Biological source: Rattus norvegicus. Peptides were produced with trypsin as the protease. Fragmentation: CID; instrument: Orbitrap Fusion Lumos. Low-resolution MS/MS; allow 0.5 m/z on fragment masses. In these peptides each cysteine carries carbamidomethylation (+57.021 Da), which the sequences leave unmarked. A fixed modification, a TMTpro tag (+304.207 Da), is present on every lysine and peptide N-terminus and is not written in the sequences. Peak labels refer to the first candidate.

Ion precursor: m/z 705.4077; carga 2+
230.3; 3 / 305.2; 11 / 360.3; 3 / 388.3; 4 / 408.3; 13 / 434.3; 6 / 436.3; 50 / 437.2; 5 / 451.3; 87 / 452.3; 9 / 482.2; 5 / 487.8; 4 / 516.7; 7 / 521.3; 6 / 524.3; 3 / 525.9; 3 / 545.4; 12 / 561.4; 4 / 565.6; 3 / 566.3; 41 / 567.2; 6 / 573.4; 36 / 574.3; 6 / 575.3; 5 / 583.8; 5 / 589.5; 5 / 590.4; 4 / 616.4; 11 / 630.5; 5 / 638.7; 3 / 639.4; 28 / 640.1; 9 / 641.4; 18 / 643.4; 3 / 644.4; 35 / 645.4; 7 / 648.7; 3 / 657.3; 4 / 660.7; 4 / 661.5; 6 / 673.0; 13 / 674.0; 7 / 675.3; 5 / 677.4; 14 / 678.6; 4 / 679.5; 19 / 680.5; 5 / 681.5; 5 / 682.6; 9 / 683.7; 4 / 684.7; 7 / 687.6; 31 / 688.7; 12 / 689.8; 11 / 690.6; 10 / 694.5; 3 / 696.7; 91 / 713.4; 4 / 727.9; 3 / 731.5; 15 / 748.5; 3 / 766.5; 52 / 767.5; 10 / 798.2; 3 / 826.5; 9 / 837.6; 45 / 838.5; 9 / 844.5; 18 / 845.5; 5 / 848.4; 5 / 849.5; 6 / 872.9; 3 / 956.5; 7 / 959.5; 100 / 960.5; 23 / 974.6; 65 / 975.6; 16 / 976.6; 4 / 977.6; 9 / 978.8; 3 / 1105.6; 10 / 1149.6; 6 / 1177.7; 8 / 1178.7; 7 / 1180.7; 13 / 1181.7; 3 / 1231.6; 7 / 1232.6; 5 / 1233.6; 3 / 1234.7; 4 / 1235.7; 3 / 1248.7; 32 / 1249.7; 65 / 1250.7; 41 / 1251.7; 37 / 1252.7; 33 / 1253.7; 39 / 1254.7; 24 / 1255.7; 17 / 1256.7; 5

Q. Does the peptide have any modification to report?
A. None to report.

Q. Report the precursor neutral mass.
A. 1408.801 Da = 2 × (m/z − 1.00728).

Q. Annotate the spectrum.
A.
408.3	a1+
434.3	y1-NH3+
436.3	b1+
437.2	b1+ 13C
451.3	y1+
452.3	y1+ 13C
487.8	y6++
545.4	a2+
566.3	y2+
567.2	y2+ 13C
573.4	b2+
574.3	b2+ 13C
616.4	a3+
644.4	b3+
645.4	b3+ 13C
661.5	y3-H2O+
679.5	y3+
680.5	y3+ 13C
696.7	p-H2O++
713.4	b4-H2O+
731.5	b4+
748.5	y4-H2O+
766.5	y4+
767.5	y4+ 13C
826.5	b5-H2O+
837.6	y5+
838.5	y5+ 13C
844.5	b5+
845.5	b5+ 13C
956.5	y6-H2O+
959.5	b6+
960.5	b6+ 13C
974.6	y6+
975.6	y6+ 13C

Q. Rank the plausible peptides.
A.
  MHASLDK - almost certain, 99%

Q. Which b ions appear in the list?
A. b1, b2, b3, b4, b5 and b6.

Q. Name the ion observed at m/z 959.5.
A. The ion observed at m/z 959.5 is b6+. It represents the first 6 residues (MHASLD), charge 1+.